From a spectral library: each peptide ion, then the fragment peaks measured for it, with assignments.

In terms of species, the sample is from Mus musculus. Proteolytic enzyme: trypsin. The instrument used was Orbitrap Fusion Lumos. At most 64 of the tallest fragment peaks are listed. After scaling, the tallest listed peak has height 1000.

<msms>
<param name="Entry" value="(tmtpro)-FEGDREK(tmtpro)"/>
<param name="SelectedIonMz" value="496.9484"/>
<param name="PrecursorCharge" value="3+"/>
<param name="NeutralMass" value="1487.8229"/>
<moz>110.071 115.086 120.080 175.119 230.170 232.176 253.093 255.109 281.679 304.161 305.214 321.209 376.251 388.288 419.293 423.163 424.287 451.319 452.282 464.245 519.761 553.329 562.351 563.314 575.326 580.360 581.330 624.368 638.346 719.438 736.463 751.385 753.377 770.400 883.400 891.483 892.450 899.404 908.511 909.472 1010.524 1020.529 1037.553 1056.527 1101.549 1102.540 1144.548 1149.533 1155.552 1166.559 1168.557 1172.576 1174.579 1178.592 1184.623 1195.558 1199.560 1202.575 1206.588 1257.659 1259.667 1310.671 1327.694 1357.694</moz>
<intensity>84 36 41 51 258 41 35 41 43 61 305 84 68 156 85 31 83 364 307 45 34 39 91 29 41 214 189 36 98 79 381 53 324 48 34 52 37 68 296 66 52 31 31 448 32 72 50 66 48 272 379 252 592 1000 57 65 65 145 168 59 120 63 287 53</intensity>
<ion>"" "" "immonium F" "" "" "" "" "" "y2-H2O^2" "" "cleaved tag" "" "" "" "" "" "a1" "y1" "b1" "" "b6^2" "a2" "y2-H2O" "b2-H2O" "" "y2" "b2" "" "b3" "y3-NH3" "y3" "" "b4" "" "" "y5-NH3" "b5-NH3" "" "y5" "b5" "" "y6-NH3" "y6" "" "" "" "" "" "" "" "" "" "" "" "" "" "" "" "" "" "" "" "" ""</ion>
</msms>
Match confidence: very strong, 99%

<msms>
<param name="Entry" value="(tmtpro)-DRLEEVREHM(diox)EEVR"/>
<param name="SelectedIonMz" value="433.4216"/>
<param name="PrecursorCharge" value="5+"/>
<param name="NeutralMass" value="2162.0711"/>
<moz>110.071 112.087 120.080 136.042 158.092 175.118 195.087 225.098 230.170 257.160 265.085 274.187 288.203 288.674 293.080 295.885 304.211 305.214 322.241 323.224 362.235 378.266 385.219 388.252 388.288 403.229 405.278 414.277 420.241 440.283 442.272 451.320 452.249 494.283 502.294 508.341 514.262 522.277 532.271 566.292 580.362 588.378 654.327 695.301 701.439 707.444 709.447 818.470 857.565 919.515 947.512 1198.686 1202.680 1216.573 1279.645 1297.718 1297.807 1303.727 1308.646 1331.724 1440.787 1468.783 1660.963 1665.934</moz>
<intensity>1000 79 384 102 175 569 83 102 137 84 141 541 81 102 90 180 76 945 117 354 77 83 166 70 281 316 264 415 98 156 274 218 140 335 139 88 180 134 294 112 114 69 74 246 73 116 102 125 177 111 225 184 195 247 126 75 418 222 151 173 583 317 75 83</intensity>
<ion>"immonium H" "immonium R-NH3" "" "" "y1-NH3" "y1" "" "" "" "y2-NH3" "" "y2" "" "b2^2" "" "" "" "cleaved tag" "" "" "" "" "y3-H2O" "" "" "y3" "" "" "b1" "" "" "" "" "" "" "" "y4-H2O" "internal VREH" "y4" "" "" "" "" "y5" "" "" "" "b4" "" "a5" "b5" "" "b7" "y9" "" "" "" "a8" "" "b8" "a9" "b9" "" ""</ion>
</msms>
Match confidence: strong, 90%

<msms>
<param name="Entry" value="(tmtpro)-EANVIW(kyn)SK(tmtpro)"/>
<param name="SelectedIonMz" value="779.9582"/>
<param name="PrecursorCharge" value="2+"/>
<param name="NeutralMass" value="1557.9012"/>
<moz>110.071 112.087 116.835 119.031 120.080 136.075 140.479 147.156 152.611 170.688 175.118 223.449 230.169 233.179 266.467 280.374 305.214 344.159 388.287 434.256 451.319 489.217 505.293 508.340 538.351 568.353 591.347 619.336 621.425 668.364 689.395 705.662 718.337 718.404 728.424 736.450 740.426 748.449 752.367 770.924 831.485 841.505 940.582 968.522 972.870 1021.566 1125.652 1254.692 1337.766 1381.748 1386.754 1397.768 1401.777 1494.786</moz>
<intensity>104 102 104 97 125 170 101 106 109 143 225 125 663 283 130 120 583 139 228 488 1000 144 331 749 534 153 154 902 162 132 139 163 188 811 381 276 264 497 138 142 544 421 168 148 155 263 207 173 172 184 193 801 764 439</intensity>
<ion>"" "" "" "" "" "" "" "" "" "" "" "" "" "" "" "" "cleaved tag" "" "" "b1" "y1" "" "b2" "" "y2" "" "a3" "b3" "" "" "" "" "" "b4" "y3" "" "" "" "" "" "b5" "y4" "y5" "" "" "b6" "y7" "" "" "" "" "" "" ""</ion>
</msms>
Match confidence: strong, 90%

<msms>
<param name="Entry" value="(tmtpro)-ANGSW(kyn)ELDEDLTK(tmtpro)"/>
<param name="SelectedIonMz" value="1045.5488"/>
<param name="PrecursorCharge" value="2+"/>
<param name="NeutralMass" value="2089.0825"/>
<moz>173.149 174.054 175.119 179.169 230.170 232.176 233.180 274.187 305.214 317.177 348.256 376.251 388.287 393.278 402.267 451.319 462.300 490.295 547.315 552.367 606.351 634.348 644.372 651.374 665.452 780.477 806.411 822.427 824.422 880.496 891.509 909.521 925.470 953.464 1001.542 1024.025 1024.548 1038.553 1048.589 1066.548 1137.633 1164.555 1181.574 1248.664 1266.677 1273.697 1310.616 1330.717 1370.667 1407.636 1425.644 1439.717 1538.727 1583.819 1600.800 1621.765 1639.780 1640.763 1643.851 1714.845 1915.941 1928.945 1929.951 2072.078</moz>
<intensity>72 63 120 70 649 120 273 340 720 656 345 806 180 70 75 1000 99 595 296 616 118 358 90 407 875 321 79 75 451 63 158 490 214 788 111 70 361 104 286 316 219 103 721 62 158 75 155 188 157 79 659 83 142 65 85 89 106 62 554 81 105 116 284 127</intensity>
<ion>"" "" "" "" "" "" "" "" "cleaved tag" "" "a1" "b1" "" "" "" "y1" "a2" "b2" "b3" "y2" "a4" "b4" "" "" "y3" "y4" "b5-H2O" "" "b5" "" "y5-H2O" "y5" "a6" "b6" "" "" "y6" "a7" "" "b7" "y7" "b8-NH3" "b8" "y8-H2O" "y8" "" "b9" "" "" "b10-H2O" "b10" "y9-NH3" "b11" "" "y11" "b12-H2O" "b12" "" "" "y12" "" "" "" ""</ion>
</msms>
Match confidence: strong, 90%

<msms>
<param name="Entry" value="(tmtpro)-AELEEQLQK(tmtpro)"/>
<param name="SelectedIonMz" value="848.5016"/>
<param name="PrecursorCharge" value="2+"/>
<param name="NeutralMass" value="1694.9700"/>
<moz>110.071 173.149 175.118 179.169 226.118 230.169 232.176 233.179 258.107 305.213 323.224 348.256 376.251 388.252 388.287 390.302 418.297 420.239 450.270 451.319 452.250 477.298 505.293 561.367 562.351 579.378 590.382 608.341 618.378 692.462 719.425 732.494 747.420 803.496 820.521 833.452 839.478 863.491 876.462 893.489 920.516 949.564 976.526 1004.522 1044.575 1077.577 1078.592 1089.620 1117.606 1134.628 1143.635 1191.689 1217.671 1245.664 1263.683 1303.701 1320.733 1368.741 1391.770 1466.815 1517.827 1534.837 1535.838 1678.949</moz>
<intensity>55 62 69 55 58 536 80 213 51 638 101 183 584 54 213 80 113 54 56 972 53 130 729 77 199 571 108 68 466 481 90 98 574 89 239 93 77 97 625 195 122 229 161 1000 55 87 208 54 464 84 74 158 51 286 102 59 147 57 118 115 102 256 624 168</intensity>
<ion>"" "" "" "" "" "" "" "" "internal EQ" "cleaved tag" "" "a1" "b1" "" "" "" "" "" "" "y1" "" "a2" "b2" "y2-H2O" "y2-NH3" "y2" "a3" "" "b3" "y3" "a4" "" "b4" "y4-NH3" "y4" "" "parent-H2O^2" "" "b5" "" "" "y5" "a6" "b6" "" "" "" "" "b7" "" "" "y7" "a8" "b8" "" "y8-NH3" "y8" "" "" "" "" "" "" ""</ion>
</msms>
Match confidence: strong, 90%